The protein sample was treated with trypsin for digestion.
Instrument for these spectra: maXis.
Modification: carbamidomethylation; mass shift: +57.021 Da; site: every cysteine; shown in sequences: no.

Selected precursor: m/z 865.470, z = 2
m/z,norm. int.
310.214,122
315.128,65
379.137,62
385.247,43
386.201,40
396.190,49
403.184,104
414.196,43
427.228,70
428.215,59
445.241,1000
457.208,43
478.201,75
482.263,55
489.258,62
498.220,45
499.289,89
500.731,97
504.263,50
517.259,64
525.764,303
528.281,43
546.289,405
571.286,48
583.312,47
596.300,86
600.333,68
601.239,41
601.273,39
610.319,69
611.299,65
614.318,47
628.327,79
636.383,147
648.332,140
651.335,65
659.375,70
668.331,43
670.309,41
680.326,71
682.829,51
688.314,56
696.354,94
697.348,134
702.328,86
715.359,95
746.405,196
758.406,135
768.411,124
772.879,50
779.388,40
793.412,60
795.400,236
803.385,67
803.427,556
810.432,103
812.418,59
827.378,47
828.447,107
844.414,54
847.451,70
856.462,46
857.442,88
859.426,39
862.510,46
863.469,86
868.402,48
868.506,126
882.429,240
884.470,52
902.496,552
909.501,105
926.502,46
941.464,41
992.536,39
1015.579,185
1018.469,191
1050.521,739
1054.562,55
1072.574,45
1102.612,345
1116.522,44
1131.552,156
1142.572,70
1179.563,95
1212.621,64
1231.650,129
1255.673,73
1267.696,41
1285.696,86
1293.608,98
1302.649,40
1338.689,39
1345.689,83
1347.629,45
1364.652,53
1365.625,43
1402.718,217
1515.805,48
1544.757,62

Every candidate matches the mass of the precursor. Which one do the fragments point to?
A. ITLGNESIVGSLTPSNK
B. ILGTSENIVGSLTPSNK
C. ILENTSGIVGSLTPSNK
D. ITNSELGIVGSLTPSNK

Candidate A. Matched b and y ion counts: 19 for A, 12 for B, 10 for C and 12 for D.

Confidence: 99%
What each peak is: y4 445.241; y5 +T 546.289; y6 +L 659.375; y7 +S 746.405; y8 +G 803.427; y9 +V 902.496; y10 +I 1015.579; y11 +S 1102.612; y12 +E 1231.650; y13 +N 1345.689; y14 +G 1402.718; y15 +L 1515.805; y15²⁺ 758.406; b4 385.247; b5 +N 499.289; b6 +E 628.327; b7 +S 715.359; b8 +I 828.447; b13 1285.696; y4-H2O 427.228; y4-NH3 428.215; y5-H2O 528.281; b3-H2O 310.214; b5-NH3 482.263; b6-H2O 610.319; b6-NH3 611.299; b7-H2O 697.348; b8-H2O 810.432; b9-H2O 909.501; b13-H2O 1267.696; a6 600.333; precursor-H2O²⁺ 856.462; int(TLGN) 386.201; int(LGNE) 414.196